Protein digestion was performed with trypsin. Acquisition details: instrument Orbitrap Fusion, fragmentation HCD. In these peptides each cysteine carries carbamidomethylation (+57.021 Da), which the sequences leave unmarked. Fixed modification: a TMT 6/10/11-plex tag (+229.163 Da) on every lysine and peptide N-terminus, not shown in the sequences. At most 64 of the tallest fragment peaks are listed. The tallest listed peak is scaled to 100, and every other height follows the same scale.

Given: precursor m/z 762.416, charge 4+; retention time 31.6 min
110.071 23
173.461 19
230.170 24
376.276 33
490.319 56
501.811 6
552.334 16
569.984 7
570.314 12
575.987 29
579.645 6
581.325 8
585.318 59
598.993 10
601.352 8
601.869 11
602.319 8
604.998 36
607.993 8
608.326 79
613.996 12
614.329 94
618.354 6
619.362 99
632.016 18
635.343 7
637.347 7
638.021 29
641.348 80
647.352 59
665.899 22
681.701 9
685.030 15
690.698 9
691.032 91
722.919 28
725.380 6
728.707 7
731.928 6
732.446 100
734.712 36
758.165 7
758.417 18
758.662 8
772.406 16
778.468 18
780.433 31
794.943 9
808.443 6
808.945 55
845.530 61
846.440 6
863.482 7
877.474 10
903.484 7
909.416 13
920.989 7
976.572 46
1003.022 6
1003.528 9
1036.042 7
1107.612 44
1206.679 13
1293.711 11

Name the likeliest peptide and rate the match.
* KQTWTVQNN(deam)GHSVMMLLENK - 98%

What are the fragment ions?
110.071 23 imm H
173.461 19 ?
230.170 24 cleaved tag
376.276 33 y1
490.319 56 y2
501.811 6 b4²⁺
552.334 16 b5²⁺
569.984 7 ?
570.314 12 ?
575.987 29 ?
579.645 6 ?
581.325 8 ?
585.318 59 b11³⁺
598.993 10 ?
601.352 8 y3-H2O
601.869 11 b6²⁺
602.319 8 ?
604.998 36 ?
607.993 8 ?
608.326 79 ?
613.996 12 ?
614.329 94 b12³⁺
618.354 6 ?
619.362 99 y3
632.016 18 ?
635.343 7 ?
637.347 7 ?
638.021 29 ?
641.348 80 ?
647.352 59 ?
665.899 22 b7²⁺
681.701 9 ?
685.030 15 ?
690.698 9 ?
691.032 91 b14³⁺
722.919 28 b8²⁺
725.380 6 ?
728.707 7 ?
731.928 6 ?
732.446 100 y4
734.712 36 b15³⁺
758.165 7 parent-NH3⁴⁺
758.417 18 parent-NH3⁴⁺ isotope
758.662 8 parent-NH3⁴⁺ 2nd isotope
772.406 16 b16³⁺
778.468 18 ?
780.433 31 b9²⁺
794.943 9 ?
808.443 6 ?
808.945 55 b10²⁺
845.530 61 y5
846.440 6 ?
863.482 7 ?
877.474 10 b11²⁺
903.484 7 ?
909.416 13 ?
920.989 7 b12²⁺
976.572 46 y6
1003.022 6 ?
1003.528 9 ?
1036.042 7 b14²⁺
1107.612 44 y7
1206.679 13 y8
1293.711 11 y9

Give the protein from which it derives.
Carbonic anhydrase 4 (CA4, P22748), residues 78 to 97.